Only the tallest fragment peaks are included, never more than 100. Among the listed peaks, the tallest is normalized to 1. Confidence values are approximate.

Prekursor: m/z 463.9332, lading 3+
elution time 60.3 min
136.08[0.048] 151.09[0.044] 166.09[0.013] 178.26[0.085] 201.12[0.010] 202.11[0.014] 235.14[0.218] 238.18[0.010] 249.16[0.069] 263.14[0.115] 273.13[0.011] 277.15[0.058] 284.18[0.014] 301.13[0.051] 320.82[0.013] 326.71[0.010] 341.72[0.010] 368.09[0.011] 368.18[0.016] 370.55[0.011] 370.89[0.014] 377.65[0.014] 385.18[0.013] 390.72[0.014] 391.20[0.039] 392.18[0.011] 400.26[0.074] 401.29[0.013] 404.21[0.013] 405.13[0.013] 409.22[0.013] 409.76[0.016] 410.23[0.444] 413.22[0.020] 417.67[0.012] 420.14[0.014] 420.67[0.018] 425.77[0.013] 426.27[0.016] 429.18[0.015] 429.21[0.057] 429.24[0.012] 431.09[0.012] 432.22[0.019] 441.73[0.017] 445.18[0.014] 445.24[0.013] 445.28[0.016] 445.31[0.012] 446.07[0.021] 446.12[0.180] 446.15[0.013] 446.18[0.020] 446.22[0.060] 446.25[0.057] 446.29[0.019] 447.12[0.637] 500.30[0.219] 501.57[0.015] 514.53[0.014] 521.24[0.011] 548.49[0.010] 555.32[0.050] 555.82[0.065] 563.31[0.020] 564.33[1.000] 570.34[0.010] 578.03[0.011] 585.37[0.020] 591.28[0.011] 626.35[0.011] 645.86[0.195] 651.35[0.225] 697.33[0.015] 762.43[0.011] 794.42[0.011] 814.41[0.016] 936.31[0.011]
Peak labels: imm(Y) 136.08, a2 235.14, b2 263.14, b3 391.20, y6++ 400.26, y3 401.29, y8++ 500.30, y9-H2O++ 555.32, y9-NH3++ 555.82, y9++ 564.33, b5 591.28, y10++ 645.86
First choice: VYQAELRELRL - confident, 99%
Modified residues: none; Share of listed intensity explained: 43%; Observed mass: 1388.778 Da; Residues whose order the peaks leave open: A4-E5, L6-E8, L9-L11

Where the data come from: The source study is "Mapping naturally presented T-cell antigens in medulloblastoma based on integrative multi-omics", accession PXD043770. Sampled organism(s): Homo sapiens. Sample conditions: material: brain tumor tissue; clinical group: medulloblastoma; extract: HLA class I immunoprecipitation (W6/32). Take into account that no protease digestion was applied to these peptides. The measurements used Orbitrap Fusion Lumos as the mass spectrometer and CID for fragmentation.